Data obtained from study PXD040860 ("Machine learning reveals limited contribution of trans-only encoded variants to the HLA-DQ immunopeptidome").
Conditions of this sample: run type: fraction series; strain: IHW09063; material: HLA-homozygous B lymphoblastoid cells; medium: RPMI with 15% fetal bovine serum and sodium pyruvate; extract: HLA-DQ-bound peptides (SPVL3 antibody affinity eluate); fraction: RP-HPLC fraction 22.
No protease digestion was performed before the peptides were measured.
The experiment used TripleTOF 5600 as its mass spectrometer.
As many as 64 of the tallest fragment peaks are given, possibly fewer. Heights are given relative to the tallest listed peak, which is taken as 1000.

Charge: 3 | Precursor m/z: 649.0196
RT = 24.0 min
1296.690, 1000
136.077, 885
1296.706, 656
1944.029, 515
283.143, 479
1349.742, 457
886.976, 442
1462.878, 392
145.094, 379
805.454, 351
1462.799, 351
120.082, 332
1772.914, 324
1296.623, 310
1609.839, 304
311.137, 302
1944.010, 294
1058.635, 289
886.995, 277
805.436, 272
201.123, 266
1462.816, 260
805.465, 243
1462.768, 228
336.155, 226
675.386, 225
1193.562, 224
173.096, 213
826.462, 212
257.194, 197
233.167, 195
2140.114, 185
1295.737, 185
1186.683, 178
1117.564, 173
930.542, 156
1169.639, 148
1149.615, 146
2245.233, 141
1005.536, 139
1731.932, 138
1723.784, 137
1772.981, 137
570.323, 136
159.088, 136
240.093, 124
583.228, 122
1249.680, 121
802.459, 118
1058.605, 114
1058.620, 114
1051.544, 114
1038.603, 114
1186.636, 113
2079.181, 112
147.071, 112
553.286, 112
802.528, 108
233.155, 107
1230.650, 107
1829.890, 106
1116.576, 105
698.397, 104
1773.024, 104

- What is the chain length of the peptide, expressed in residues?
  16 residues.

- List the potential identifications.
  1. TAYFLYQQQGRLDKLT (prob. 99%)

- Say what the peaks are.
  - imm(F), 120.082
- imm(Y), 136.077
- a2, 145.094
- b2, 173.096
- y2, 233.155
- b3, 336.155
- y11(2+), 675.386
- y7, 802.459
- y13(2+), 805.436
- y14(2+), 886.976
- y8, 930.542
- y9, 1058.605
- y10-NH3, 1169.639
- y10, 1186.636
- y11, 1349.742
- y12, 1462.799
- y13, 1609.839
- y14, 1772.914